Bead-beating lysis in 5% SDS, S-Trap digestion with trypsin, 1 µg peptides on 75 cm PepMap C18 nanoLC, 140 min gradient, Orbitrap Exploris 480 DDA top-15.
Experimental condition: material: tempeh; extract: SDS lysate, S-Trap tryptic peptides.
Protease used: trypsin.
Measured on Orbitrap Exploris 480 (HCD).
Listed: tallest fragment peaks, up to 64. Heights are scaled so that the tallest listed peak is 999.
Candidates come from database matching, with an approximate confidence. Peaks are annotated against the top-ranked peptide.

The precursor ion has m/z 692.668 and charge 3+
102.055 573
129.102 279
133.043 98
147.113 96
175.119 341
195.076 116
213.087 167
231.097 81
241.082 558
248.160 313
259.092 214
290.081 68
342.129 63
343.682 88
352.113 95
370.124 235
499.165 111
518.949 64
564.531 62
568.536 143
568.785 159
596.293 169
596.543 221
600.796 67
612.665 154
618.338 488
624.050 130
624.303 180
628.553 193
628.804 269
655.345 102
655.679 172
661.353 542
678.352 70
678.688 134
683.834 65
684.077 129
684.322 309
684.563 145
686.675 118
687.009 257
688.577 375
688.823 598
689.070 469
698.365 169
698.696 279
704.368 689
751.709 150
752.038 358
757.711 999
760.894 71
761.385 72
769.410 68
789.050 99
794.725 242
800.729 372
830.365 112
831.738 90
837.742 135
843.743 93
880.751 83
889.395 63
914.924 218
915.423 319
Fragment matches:
y1	147.113
y2	248.160
y7	889.395
b8	830.365
b16++	914.924
y1-H2O	129.102
Imm-E	102.055
b16++ iso1	915.423
Ranking: {"DRAESAAEKTKEYAYDTK": 0.60, "something else": 0.40}